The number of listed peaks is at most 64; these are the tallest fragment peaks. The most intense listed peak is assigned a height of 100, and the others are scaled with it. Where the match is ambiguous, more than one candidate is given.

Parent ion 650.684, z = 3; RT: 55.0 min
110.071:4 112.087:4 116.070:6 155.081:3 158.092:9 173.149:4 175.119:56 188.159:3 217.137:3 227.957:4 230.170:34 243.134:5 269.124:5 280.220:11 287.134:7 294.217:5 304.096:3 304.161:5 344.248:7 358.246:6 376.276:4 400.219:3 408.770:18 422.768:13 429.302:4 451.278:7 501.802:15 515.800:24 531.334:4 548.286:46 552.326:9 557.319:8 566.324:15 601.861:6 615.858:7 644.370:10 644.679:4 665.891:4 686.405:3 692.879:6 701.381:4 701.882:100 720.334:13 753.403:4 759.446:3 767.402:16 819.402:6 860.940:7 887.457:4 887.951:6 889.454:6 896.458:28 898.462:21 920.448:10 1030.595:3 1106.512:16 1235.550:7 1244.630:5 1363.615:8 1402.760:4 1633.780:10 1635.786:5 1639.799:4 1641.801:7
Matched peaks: 112.087 -> immonium R-17 | 158.092 -> y1-17 | 175.119 -> y1 | 230.170 -> tag ion | 243.134 -> internal LE | 287.134 -> y2-17 | 294.217 -> b1^2+ | 304.096 -> internal GDM | 304.161 -> y2 | 358.246 -> b2^2+ | 400.219 -> y3-17 | 422.768 -> b3^2+ | 451.278 -> b4^2+ | 515.800 -> b5^2+ | 548.286 -> y4 | 557.319 -> b6-18^2+ | 566.324 -> b6^2+ | 615.858 -> b7^2+ | 644.370 -> b8^2+ | 644.679 -> p-18^3+ | 692.879 -> b9-18^2+ | 701.882 -> b9^2+ | 720.334 -> y6 | 767.402 -> b10^2+ | 819.402 -> y7 | 920.448 -> y8 | 1030.595 -> b5 | 1106.512 -> y10 | 1235.550 -> y11 | 1363.615 -> y12 | 1402.760 -> b9
Candidate sequences: {"(tmt)-K(tmt)QEGETVGDMLER": 0.99}
Modifications: a TMT 6/10/11-plex tag on the N-terminus and a TMT 6/10/11-plex tag on K1
Molecular formula: C76[13C]8H142N20[15N]2O28S
Calculated mass: 1949.0294 Da
Measured neutral mass: 1949.030 Da

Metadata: Species: Drosophila melanogaster. Conditions of this sample: material: embryos; time: 18-24 h after egg laying; extract: anti-HA immunoprecipitation; mixed conditions: BRWD3-HA IP and Oregon-R control IP, 3 replicates each. Cleaved with trypsin. Which instrument and fragmentation? Orbitrap Fusion and HCD.